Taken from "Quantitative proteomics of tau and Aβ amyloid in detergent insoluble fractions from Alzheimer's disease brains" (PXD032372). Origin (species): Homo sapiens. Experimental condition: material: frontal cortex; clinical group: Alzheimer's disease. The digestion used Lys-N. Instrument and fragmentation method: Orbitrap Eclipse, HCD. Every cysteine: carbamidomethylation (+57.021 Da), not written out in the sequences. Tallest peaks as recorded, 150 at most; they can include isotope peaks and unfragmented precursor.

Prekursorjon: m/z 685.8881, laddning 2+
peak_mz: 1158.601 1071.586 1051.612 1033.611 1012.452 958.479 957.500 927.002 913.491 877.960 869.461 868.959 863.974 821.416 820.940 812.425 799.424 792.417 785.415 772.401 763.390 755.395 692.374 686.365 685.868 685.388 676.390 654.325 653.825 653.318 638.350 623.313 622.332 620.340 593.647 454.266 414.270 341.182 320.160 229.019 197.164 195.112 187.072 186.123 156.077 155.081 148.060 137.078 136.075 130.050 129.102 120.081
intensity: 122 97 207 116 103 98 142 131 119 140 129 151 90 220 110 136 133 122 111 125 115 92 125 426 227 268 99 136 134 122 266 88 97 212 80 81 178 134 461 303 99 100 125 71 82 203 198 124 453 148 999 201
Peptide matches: {"KATLPSPDKLPGF": 0.60}
Neutral mass: 1369.762 Da
Matched peaks: y3 = 320.16 | b10 = 1051.61 | imm. F = 120.08 | b4 = 414.27 | y9 = 957.50 | b8-18 = 792.42 | b10-18 = 1033.61 | y7-18 = 755.40